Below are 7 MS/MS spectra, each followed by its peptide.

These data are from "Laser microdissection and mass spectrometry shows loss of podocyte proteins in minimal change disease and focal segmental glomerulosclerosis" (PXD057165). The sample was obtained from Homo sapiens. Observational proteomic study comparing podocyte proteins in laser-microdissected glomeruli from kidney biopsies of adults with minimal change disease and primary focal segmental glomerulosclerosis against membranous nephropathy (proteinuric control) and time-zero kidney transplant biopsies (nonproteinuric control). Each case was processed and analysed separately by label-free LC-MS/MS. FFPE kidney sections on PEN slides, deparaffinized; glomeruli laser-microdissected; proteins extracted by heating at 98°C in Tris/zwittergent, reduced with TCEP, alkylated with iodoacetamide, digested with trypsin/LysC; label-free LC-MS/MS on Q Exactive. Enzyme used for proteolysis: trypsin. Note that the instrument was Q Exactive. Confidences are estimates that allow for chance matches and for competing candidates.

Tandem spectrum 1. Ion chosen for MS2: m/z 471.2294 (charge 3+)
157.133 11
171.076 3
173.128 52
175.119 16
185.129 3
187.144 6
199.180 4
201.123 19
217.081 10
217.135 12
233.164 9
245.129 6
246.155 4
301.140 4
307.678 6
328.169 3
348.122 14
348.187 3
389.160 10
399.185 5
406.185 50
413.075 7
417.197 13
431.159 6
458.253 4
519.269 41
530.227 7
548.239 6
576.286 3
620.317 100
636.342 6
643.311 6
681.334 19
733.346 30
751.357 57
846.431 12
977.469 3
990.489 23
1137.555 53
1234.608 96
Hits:
#1 TVTDMLMTIC(cam)AR | 99%
Calculated monoisotopic mass: 1410.6669 Da
Bonds covered: 9 of 11
Peak identities: a2 (173.128), y1 (175.119), b2 (201.123), TD internal (217.081), ML-28 internal (217.135), ML internal (245.129), y2 (246.155), TDM internal (348.122), y3-17 (389.160), b4-18 (399.185), y3 (406.185), b4 (417.197), y4 (519.269), b5-18 (530.227), b5 (548.239), y5 (620.317), b6-18 (643.311), y6-18 (733.346), y6 (751.357), y7-18 (846.431), y8-18 (977.469)

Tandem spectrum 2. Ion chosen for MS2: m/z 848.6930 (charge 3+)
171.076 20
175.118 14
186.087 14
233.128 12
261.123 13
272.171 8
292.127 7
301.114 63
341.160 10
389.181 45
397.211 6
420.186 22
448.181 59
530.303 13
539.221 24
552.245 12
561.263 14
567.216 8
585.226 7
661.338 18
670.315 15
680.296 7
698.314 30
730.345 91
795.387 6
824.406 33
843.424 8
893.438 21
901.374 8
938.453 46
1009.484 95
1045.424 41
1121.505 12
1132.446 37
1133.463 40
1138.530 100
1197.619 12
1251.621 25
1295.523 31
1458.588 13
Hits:
#1 EDGPWIPYQYYSGSC(cam)ENTYSK | 90%
Calculated monoisotopic mass: 2543.0587 Da
Bonds covered: 8 of 20
Peak identities: y3 (397.211), b5-18 (567.216), b5 (585.226), b6-18 (680.296), b6 (698.314), y7 (901.374), y9 (1045.424), y10 (1132.446), y11 (1295.523), y12 (1458.588)

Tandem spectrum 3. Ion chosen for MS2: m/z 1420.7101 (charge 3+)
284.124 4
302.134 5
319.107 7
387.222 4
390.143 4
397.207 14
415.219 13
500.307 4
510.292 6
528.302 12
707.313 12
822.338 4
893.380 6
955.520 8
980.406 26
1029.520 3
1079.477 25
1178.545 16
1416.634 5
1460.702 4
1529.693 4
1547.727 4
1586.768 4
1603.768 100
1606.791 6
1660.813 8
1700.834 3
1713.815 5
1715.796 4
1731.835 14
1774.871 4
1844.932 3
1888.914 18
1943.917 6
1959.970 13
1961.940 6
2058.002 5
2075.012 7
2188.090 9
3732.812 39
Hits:
#1 EATLIPSSRPPASDFMSSSLLIDIQPNTLVVSADQEMSGR | 90%
Calculated monoisotopic mass: 4259.1090 Da
Bonds covered: 18 of 39
Peak identities: b3-18 (284.124), b3 (302.134), a4 (387.222), b4-18 (397.207), b4 (415.219), a5 (500.307), b5-18 (510.292), b5 (528.302), y6 (707.313), y7 (822.338), y8 (893.380), b9 (955.520), y9 (980.406), y10 (1079.477), y11 (1178.545), y29-17^2 (1547.727), y15 (1603.768), b16 (1700.834), y16-18 (1713.815), y16 (1731.835), y33^2 (1774.871), y17 (1844.932), b19-18 (1943.917), b19 (1961.940), b20-17 (2058.002), b20 (2075.012), b21 (2188.090), y35 (3732.812)

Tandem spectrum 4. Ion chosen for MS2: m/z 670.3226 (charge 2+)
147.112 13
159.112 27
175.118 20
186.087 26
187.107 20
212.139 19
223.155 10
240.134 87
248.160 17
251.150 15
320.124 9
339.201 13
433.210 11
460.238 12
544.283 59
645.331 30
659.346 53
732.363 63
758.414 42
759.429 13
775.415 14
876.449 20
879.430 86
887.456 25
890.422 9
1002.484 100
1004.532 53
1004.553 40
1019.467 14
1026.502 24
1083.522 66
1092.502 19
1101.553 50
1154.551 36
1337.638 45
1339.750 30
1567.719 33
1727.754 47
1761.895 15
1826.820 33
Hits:
#1 GQAGFFSTPGGASR | 99%
Calculated monoisotopic mass: 1338.6317 Da
Bonds covered: 8 of 13
Peak identities: y1 (175.118), b2 (186.087), FSTP internal (433.210), y6 (544.283), y7 (645.331), y8 (732.363), y9 (879.430), y10 (1026.502), y11 (1083.522), y12 (1154.551)

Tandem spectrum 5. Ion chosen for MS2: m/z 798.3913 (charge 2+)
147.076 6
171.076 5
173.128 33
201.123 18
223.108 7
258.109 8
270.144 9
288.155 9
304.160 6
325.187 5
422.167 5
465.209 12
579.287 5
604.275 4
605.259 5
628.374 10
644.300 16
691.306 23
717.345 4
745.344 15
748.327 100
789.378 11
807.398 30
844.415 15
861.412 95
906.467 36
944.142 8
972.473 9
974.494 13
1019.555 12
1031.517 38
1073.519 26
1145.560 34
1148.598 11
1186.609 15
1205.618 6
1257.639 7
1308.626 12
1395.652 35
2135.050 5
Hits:
#1 TVSYNGILGPEC(cam)GTK | 99%
Calculated monoisotopic mass: 1594.7661 Da
Bonds covered: 9 of 14
Peak identities: a2 (173.128), b2 (201.123), b3-18 (270.144), b3 (288.155), SYNG internal (422.167), y4 (465.209), b6-18 (604.275), b6-17 (605.259), y6 (691.306), y7 (748.327), parent-18^2 (789.378), y8 (861.412), y9 (974.494), y10 (1031.517), y11 (1145.560), y12 (1308.626), y13 (1395.652)

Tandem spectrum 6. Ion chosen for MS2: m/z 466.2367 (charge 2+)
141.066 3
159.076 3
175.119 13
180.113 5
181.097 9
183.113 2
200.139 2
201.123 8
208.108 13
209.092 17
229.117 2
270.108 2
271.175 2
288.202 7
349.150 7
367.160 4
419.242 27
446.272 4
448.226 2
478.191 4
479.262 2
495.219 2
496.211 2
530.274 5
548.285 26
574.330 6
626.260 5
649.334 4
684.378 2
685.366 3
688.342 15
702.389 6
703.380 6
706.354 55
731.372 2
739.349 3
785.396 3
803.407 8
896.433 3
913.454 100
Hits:
#1 QPGTEMLR | 99%
Calculated monoisotopic mass: 930.4593 Da
Bonds covered: 7 of 7
Peak identities: GT-18 internal (141.066), GT internal (159.076), y1 (175.119), b2-18 (208.108), b2-17 (209.092), y2-17 (271.175), y2 (288.202), b4-17 (367.160), y3 (419.242), b5-18 (495.219), y4-18 (530.274), y4 (548.285), b6-18 (626.260), y5 (649.334), y6-18 (688.342), y6 (706.354), b7-18 (739.349), y7-18 (785.396), y7 (803.407)

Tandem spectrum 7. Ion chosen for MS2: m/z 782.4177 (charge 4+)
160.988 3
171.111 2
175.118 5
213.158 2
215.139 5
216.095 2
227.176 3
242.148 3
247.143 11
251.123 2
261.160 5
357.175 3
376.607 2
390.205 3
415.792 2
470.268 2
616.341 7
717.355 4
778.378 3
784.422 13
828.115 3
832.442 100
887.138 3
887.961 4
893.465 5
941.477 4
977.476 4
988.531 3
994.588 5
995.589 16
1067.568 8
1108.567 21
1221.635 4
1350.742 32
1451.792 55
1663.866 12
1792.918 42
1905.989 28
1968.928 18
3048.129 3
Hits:
#1 FLEVQYLTGGLIEPDTPGRVPLDEALQR | 90%
Calculated monoisotopic mass: 3125.6397 Da
Bonds covered: 11 of 27
Peak identities: GL internal (171.111), y1 (175.118), LT internal (215.139), TGG internal (216.095), LI internal (227.176), LQ internal (242.148), b2 (261.160), EVQ internal (357.175), b3 (390.205), y4-17 (470.268), y5 (616.341), y15^2 (832.442), y16-18^2 (887.961), b7 (893.465), b10 (1108.567), b11 (1221.635), y12 (1350.742), y13 (1451.792), y15 (1663.866), y16 (1792.918), y17 (1905.989)